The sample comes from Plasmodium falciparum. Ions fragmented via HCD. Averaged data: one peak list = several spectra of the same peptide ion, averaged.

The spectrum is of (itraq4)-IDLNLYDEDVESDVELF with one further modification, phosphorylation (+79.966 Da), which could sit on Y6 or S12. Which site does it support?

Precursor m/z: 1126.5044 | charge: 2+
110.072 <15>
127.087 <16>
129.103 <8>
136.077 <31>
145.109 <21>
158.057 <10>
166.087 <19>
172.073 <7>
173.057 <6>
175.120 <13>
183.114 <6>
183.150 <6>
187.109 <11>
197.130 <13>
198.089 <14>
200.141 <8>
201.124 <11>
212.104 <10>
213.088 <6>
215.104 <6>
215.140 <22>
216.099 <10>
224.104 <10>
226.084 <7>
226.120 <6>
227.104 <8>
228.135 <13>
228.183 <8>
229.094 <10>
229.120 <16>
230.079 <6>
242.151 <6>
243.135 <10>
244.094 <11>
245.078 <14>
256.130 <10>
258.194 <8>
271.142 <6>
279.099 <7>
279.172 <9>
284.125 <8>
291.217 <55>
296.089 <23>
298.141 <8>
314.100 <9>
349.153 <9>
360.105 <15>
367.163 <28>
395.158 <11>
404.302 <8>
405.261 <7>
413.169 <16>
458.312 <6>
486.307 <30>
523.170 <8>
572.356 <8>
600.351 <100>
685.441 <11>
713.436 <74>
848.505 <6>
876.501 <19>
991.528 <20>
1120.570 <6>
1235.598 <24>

(itraq4)-IDLNLYDEDVES(ph)DVELF, with S12 as the site. Agreement with b6 at 876.501, b7 at 991.528 and b9 at 1235.598 is found for S12 but not for Y6.

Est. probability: 99%
Annotated peaks:
136.077	imm(Y)
145.109	cleaved tag
166.087	y1
258.194	b1
279.172	y2
360.105	internal DED
458.312	a3
486.307	b3
523.170	internal YDED
572.356	a4
600.351	b4
685.441	a5
713.436	b5
848.505	a6
876.501	b6
991.528	b7
1120.570	b8
1235.598	b9